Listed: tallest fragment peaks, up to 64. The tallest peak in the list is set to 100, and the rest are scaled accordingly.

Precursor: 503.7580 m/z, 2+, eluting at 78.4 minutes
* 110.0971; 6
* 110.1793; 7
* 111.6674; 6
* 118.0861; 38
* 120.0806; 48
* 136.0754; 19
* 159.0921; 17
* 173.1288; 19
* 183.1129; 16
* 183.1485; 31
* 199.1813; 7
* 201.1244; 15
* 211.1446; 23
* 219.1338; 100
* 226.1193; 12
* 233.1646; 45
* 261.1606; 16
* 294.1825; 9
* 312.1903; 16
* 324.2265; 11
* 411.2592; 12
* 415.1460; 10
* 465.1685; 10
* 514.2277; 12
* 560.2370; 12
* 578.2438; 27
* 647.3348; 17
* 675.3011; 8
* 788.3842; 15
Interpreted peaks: y1 118.0861, F immonium 120.0806, int. PI-CO 183.1485, y2-H2O 201.1244, int. PI 211.1446, y2 219.1338, a2 233.1646, b2 261.1606, int. PIT-H2O 294.1825, int. PIT 312.1903, y4-H2O 411.2592, int. DSDP 415.1460, b5-H2O 560.2370, b5 578.2438, b6 675.3011, b7 788.3842
Possible sequences:
#1 LFDSDPITV (prob. 99%)
Calculated monoisotopic mass: 1005.5019 Da
Precursor mass error: -0.4 ppm
Intensity explained: 73%
Protein: Clusterin (CLU, P10909)
Organism: Homo sapiens
Specificity: one end was not made by the enzyme
Residues whose order the peaks leave open: L1-F2, D3-D5

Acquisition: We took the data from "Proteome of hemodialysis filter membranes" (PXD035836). The sample under study is from Homo sapiens. Conditions of this sample: material: hemodialysis membrane eluate; clinical group: end stage renal disease; treatment: hemodialysis; extract: chaotropic buffer elution; time: day 9; method: Orbitrap Exploris 480 with FAIMS. For digestion, trypsin was used. Fragmentation type: HCD.